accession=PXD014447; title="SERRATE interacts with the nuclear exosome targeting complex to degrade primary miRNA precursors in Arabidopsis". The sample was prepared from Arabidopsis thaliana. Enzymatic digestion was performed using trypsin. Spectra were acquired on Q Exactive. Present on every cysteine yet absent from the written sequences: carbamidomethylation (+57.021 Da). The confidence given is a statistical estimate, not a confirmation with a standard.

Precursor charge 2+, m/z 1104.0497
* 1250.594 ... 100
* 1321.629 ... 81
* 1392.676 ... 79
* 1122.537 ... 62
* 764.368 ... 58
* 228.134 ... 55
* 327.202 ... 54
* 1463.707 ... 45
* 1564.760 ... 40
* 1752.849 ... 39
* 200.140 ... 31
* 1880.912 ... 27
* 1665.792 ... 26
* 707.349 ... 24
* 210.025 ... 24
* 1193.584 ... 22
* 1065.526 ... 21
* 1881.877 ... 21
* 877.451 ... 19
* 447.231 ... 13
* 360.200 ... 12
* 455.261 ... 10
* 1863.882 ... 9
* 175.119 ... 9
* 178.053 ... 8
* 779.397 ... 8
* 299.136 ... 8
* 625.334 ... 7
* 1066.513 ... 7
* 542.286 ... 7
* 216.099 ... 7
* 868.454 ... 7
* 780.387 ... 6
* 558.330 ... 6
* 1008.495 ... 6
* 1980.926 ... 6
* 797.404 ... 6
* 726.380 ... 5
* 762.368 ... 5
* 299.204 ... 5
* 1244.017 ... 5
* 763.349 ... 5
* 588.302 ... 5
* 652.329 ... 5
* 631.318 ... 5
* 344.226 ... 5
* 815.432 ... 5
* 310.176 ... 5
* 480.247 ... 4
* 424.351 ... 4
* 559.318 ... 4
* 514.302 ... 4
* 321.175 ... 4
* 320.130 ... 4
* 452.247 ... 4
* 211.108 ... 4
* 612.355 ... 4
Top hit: NLVQSTTAAAGAGGMLGPYSGGAR, probability 99%
PTMs: none
Molecular formula: C92H151N29O32S
Calculated monoisotopic mass: 2206.0801 Da
Bonds covered: 19 of 23
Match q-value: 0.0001
Observed mass: 2206.085 Da
Residues the ladder does not order: N1-L2, P18-Y19, G21-A23
Ions assigned:
* 175.119 = y1
* 360.200 = y4
* 447.231 = y5
* 707.349 = y7
* 764.368 = y8
* 877.451 = y9
* 1008.495 = y10
* 1065.526 = y11
* 1122.537 = y12
* 1193.584 = y13
* 1250.594 = y14
* 1321.629 = y15
* 1392.676 = y16
* 1463.707 = y17
* 1564.760 = y18
* 1665.792 = y19
* 1752.849 = y20
* 1880.912 = y21
* 228.134 = b2
* 327.202 = b3
* 455.261 = b4
* 542.286 = b5
* 815.432 = b8
* 1863.882 = y21-NH3
* 211.108 = b2-NH3
* 310.176 = b3-NH3
* 625.334 = b6-H2O
* 726.380 = b7-H2O
* 797.404 = b8-H2O
* 868.454 = b9-H2O
* 200.140 = a2
* 299.204 = a3
* 514.302 = a5
* 216.099 = internal QS